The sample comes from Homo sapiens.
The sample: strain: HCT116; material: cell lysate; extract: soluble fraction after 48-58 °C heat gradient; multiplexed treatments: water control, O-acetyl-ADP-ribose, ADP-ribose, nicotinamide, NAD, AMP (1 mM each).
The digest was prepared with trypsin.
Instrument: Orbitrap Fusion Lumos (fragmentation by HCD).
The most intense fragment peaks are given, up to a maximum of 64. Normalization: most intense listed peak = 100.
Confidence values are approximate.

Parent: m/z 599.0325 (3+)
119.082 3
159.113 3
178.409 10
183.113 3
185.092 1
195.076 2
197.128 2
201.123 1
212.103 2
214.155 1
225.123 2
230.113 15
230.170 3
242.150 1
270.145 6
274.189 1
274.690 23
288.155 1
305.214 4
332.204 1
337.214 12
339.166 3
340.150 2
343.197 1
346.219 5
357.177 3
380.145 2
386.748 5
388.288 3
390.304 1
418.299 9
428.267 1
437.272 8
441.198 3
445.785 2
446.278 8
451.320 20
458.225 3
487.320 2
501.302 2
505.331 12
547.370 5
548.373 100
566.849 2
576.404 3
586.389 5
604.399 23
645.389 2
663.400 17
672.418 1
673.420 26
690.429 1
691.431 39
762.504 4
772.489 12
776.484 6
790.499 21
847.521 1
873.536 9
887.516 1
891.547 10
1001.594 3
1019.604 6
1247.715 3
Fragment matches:
y1+ +K(tmtpro): 451.320
y2+ +P: 548.373
y2++: 274.690
y3+ +D: 663.400
y3++: 332.204
y4+ +L: 776.484
b1+ +(tmtpro)-L: 418.299
b2+ +S: 505.331
b3+ +V: 604.399
b4+ +S: 691.431
b5+ +V: 790.499
b6+ +T: 891.547
b7+ +Q: 1019.604
b9+ +LD: 1247.715
y3-H2O+: 645.389
y5-NH3+: 887.516
b2-H2O+: 487.320
b3-H2O+: 586.389
b4-H2O+: 673.420
b5-H2O+: 772.489
b6-H2O+: 873.536
b7-H2O+: 1001.594
a1+: 390.304
a3+: 576.404
a5+: 762.504
int(VT-H2O): 183.113
int(VT): 201.123
int(TQ-H2O): 212.103
int(QL-CO): 214.155
int(TQ): 230.113
int(QL): 242.150
int(SVT-H2O): 270.145
int(SVT): 288.155
int(TQL): 343.197
int(QLD): 357.177
int(TQLD): 458.225
intact tag: 305.214
Best hit: (tmtpro)-LSVSVTQLDPK(tmtpro), very strong
Modifications: a TMTpro tag on the N-terminus and a TMTpro tag on K11
Chemical formula: C68[13C]14H141N15[15N]4O24
Monoisotopic mass: 1794.0748 Da
Bonds covered: 10 of 10
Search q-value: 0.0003
From protein: Actin-binding protein WASF1 (WASF1, Q92558)
Residues: 76-86
Measured neutral mass: 1794.076 Da
Order not fixed by the main ion series: none